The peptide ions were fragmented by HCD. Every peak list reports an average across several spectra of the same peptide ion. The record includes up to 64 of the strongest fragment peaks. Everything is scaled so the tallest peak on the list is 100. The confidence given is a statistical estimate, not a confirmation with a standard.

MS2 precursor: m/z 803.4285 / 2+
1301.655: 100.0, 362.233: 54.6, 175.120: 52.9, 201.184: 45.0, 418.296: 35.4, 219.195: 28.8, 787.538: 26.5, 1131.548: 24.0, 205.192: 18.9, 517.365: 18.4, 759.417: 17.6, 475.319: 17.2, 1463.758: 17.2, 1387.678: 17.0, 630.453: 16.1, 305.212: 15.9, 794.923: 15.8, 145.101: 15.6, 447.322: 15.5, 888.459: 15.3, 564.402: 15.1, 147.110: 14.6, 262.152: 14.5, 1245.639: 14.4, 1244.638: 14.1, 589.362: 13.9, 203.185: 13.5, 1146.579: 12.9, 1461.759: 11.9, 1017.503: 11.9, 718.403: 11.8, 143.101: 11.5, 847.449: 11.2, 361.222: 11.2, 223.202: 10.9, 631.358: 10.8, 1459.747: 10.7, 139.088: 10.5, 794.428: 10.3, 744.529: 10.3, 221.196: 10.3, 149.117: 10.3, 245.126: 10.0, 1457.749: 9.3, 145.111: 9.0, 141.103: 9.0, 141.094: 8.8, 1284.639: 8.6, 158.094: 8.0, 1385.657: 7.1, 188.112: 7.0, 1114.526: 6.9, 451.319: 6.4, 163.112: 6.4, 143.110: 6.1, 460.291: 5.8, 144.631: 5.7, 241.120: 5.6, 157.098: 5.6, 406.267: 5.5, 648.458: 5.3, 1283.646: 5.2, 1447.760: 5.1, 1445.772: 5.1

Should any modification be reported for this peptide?
Yes, it is modified: an iTRAQ 8-plex tag on the N-terminus.

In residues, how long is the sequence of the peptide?
It has 12 residues.

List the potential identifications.
#1 (+304.21)-GLNEEQGNVVSR, very strong, 99%

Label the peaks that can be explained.
175.120 y1; 262.152 y2; 361.222 y3; 460.291 y4; 631.358 y6; 759.417 y7; 888.459 y8; 1017.503 y9; 1131.548 y10; 1244.638 y11; 362.233 b1; 475.319 b2; 589.362 b3; 718.403 b4; 847.449 b5; 1146.579 b8; 1245.639 b9; 158.094 y1-NH3; 245.126 y2-NH3; 1114.526 y10-NH3; 447.322 a2; 794.428 prec-H2O 2+; 794.923 prec-NH3 2+; 305.212 tag ion

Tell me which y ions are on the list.
y1, y2, y3, y4, y6, y7, y8, y9, y10 and y11.

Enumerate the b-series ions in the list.
b1, b2, b3, b4, b5, b8 and b9.